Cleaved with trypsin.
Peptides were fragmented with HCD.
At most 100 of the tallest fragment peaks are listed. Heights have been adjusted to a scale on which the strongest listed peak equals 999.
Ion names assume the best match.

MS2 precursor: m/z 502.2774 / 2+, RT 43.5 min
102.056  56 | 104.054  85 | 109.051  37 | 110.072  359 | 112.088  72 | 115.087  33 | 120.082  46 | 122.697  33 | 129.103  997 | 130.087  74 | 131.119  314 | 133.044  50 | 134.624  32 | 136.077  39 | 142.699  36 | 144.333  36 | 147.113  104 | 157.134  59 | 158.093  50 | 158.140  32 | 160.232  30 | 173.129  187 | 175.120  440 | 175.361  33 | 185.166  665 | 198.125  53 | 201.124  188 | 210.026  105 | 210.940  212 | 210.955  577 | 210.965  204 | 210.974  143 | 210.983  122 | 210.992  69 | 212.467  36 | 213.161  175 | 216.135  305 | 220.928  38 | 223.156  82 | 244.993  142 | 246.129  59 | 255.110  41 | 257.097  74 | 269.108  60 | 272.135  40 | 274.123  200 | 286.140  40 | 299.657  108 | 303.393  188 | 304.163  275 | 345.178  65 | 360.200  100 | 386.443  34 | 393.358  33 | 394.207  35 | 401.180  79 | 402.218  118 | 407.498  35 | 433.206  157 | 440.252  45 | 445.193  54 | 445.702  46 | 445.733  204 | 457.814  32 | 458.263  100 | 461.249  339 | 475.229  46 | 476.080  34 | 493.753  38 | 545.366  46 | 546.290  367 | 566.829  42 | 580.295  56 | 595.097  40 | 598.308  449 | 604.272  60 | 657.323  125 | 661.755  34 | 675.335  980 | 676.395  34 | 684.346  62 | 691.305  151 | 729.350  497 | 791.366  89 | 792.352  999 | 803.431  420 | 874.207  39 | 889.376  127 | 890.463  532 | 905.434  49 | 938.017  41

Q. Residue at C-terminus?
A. Residue: arginine (R).

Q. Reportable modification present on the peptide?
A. No modifications to list.

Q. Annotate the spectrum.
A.
- y5, 675.335
- y7, 890.463
- y1, 175.120
- y6, 803.431
- y4, 546.290
- y2, 304.163
- y7^2, 445.733
- b2, 201.124
- a2, 173.129
- y3, 433.206
- y5-H2O, 657.323
- y6^2, 402.218
- b4, 458.263
- R-NH3 immonium, 112.088
- int. SKE, 345.178
- E immonium, 102.056
- y1-NH3, 158.093
- b4-H2O, 440.252

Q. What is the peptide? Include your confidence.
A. ISKEIEER (confident, 99%)

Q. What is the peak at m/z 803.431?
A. m/z 803.431: y6, the last 6 residues (KEIEER), charge 1+.

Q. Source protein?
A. BcDNA.GH02220 (OXA1L, Q9Y171), residues 387 to 394.